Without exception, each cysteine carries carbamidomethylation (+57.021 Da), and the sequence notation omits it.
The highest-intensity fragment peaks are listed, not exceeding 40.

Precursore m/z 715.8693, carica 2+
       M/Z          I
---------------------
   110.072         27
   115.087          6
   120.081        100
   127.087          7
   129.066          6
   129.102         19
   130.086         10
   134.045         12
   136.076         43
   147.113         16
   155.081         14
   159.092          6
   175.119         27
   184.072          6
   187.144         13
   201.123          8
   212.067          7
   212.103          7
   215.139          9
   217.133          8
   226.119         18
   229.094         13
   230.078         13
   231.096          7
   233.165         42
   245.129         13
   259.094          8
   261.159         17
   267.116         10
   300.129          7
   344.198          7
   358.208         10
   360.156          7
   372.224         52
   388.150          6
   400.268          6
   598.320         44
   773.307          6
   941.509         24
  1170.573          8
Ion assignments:
y1 +K: 147.113
y3 +PQ: 372.224
y5 +PE: 598.320
y8 +PFV: 941.509
y10 +ND: 1170.573
b2 +FL: 261.159
y1-H2O: 129.102
y1-NH3: 130.086
a2: 233.165
int PF-CO: 217.133
int PQ: 226.119
int ND: 230.078
int PF: 245.129
int PFV: 344.198
int DPF: 360.156
immonium F: 120.081
Top hit: FLNDPFVPEPQK
Probability correct: 90%
Chemical formula: C68H99N15O19 | Theoretical neutral mass: 1429.7242 Da | Mass error: -0.1 ppm | Backbone bonds with an ion: 5 of 11 | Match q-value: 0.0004 | Measured neutral mass: 1429.724 Da | Order not shown by the fragments: F1-L2, N3-D4, P5-V7, P8-E9, P10-Q11

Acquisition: Species listed for the study: Spodoptera frugiperda and Trichoplusia ni. Recorded for this sample: strain: Sf21; material: cells; extract: tryptic peptides, high pH reversed-phase prefractionated; method: MaxQuant Andromeda peak list, HCD FTMS. Proteins were cut into peptides with trypsin. The peak lists were processed by MaxQuant, which moves fragments of known charge to their 1+ m/z.